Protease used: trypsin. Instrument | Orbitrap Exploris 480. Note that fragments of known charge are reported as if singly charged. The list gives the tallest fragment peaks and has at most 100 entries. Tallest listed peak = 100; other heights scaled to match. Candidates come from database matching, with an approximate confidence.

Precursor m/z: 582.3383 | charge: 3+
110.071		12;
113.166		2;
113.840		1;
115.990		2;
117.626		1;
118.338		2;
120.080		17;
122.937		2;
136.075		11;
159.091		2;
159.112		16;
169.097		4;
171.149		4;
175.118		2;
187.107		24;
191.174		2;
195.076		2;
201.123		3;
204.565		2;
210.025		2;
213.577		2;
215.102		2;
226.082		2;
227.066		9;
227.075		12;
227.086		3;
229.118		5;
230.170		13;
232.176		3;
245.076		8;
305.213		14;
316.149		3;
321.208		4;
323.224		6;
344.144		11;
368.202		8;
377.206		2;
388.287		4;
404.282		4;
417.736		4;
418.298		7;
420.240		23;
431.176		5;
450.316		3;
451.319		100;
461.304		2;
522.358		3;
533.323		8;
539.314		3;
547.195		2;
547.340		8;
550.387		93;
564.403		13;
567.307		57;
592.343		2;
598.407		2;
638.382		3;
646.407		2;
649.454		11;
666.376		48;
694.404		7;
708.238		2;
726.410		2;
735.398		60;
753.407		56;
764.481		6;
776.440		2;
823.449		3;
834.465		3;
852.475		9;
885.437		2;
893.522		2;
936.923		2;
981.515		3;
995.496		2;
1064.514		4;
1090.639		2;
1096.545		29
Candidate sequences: {"[+304.2071]-DFVSVEDVVK[+304.2071]": "99%"}
Mods: a TMTpro tag on the N-terminus and a TMTpro tag on K10
Chemical formula: C67[13C]14H131N13[15N]4O24
Monoisotopic mass: 1743.9904 Da
Bonds covered: 9 of 9
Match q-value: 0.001
Measured neutral mass: 1743.993 Da
Labelled peaks:
451.319	y1
550.387	y2
649.454	y3
764.481	y4
893.522	y5
420.240	b1
567.307	b2
666.376	b3
753.407	b4
852.475	b5
981.515	b6
1096.545	b7
735.398	b4-H2O
834.465	b5-H2O
539.314	a2
638.382	a3
159.112	int. VS-CO
169.097	int. VS-H2O
187.107	int. VS
201.123	int. VE-CO
215.102	int. DV
227.066	int. ED-H2O
229.118	int. VE
245.076	int. ED
316.149	int. SVE
344.144	int. VED
431.176	int. SVED
120.080	imm(F)
305.213	tag ion